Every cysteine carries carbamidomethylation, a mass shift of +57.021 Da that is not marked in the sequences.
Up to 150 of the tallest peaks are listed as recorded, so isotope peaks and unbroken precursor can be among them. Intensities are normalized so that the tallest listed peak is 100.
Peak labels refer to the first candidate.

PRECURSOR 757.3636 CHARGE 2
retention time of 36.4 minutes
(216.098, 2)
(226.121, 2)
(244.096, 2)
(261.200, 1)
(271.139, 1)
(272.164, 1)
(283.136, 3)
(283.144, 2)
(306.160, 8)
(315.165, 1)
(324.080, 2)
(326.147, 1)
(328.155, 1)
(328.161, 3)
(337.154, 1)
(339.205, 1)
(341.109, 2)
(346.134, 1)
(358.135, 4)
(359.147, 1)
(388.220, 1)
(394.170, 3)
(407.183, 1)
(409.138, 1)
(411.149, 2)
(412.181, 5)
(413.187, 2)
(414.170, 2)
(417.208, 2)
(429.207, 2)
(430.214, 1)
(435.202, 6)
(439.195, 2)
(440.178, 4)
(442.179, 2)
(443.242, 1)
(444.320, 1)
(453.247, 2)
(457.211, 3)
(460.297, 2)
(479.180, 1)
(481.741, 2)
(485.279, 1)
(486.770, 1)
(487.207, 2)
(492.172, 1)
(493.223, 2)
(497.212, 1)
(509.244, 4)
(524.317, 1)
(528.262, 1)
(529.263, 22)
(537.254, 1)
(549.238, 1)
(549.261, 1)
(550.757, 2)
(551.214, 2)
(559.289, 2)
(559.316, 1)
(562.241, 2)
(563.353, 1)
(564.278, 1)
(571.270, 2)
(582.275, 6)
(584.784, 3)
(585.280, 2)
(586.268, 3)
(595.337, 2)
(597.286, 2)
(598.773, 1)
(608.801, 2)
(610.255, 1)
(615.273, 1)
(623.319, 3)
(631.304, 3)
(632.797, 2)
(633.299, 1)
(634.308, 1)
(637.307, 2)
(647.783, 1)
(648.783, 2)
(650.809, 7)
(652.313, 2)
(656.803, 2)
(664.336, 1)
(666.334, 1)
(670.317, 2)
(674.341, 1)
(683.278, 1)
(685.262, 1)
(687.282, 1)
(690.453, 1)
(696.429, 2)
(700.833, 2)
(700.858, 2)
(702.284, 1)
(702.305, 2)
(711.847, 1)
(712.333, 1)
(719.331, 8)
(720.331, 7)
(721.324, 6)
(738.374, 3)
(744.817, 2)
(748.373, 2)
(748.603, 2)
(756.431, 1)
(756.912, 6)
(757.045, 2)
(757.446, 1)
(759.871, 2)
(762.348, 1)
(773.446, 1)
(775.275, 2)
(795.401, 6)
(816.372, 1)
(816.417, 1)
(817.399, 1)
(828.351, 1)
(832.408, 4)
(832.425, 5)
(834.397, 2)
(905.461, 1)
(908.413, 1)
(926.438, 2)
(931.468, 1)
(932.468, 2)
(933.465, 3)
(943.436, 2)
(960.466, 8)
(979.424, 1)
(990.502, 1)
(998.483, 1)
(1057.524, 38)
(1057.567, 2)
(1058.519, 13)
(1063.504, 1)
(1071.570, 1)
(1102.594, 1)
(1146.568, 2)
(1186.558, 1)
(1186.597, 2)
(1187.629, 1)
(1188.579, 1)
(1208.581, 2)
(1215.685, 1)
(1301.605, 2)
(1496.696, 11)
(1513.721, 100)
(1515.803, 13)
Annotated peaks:
m/z 271.139: int GVN
m/z 306.160: y2
m/z 328.161: b4
m/z 339.205: int PQL
m/z 429.207: a5
m/z 435.202: y3
m/z 439.195: b5-H2O
m/z 440.178: b5-NH3
m/z 457.211: b5
m/z 529.263: y8++
m/z 582.275: y4
m/z 584.784: y9-H2O++
m/z 650.809: y10++
m/z 670.317: b12++
m/z 702.305: y5-NH3
m/z 719.331: y5
m/z 720.331: y5 isotope
m/z 748.373: precursor-H2O++
m/z 795.401: b8
m/z 832.408: y6
m/z 932.468: b9
m/z 943.436: y7-NH3
m/z 960.466: y7
m/z 1057.524: y8
m/z 1058.519: y8 isotope
m/z 1186.558: y9
m/z 1208.581: b11
m/z 1513.721: precursor
Best candidate: GGVNEPQLHFEMR, probability 99%
Mods: none | Formula: C65H100N20O20S | Calculated monoisotopic mass: 1512.7143 Da | Mass error: -1.1 ppm | Intensity explained: 53% | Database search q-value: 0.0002 | Source protein: Cell division protein DipM (dipM, A0A0H3C9Q9) | Protein positions: 577-589 | Organism: Caulobacter vibrioides

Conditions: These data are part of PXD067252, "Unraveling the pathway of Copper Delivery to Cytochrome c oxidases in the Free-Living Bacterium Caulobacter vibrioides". The sample was sourced from Caulobacter vibrioides NA1000. Sample conditions: strain: NA1000; material: whole cells. The digestion used trypsin. Spectrometer: timsTOF Pro.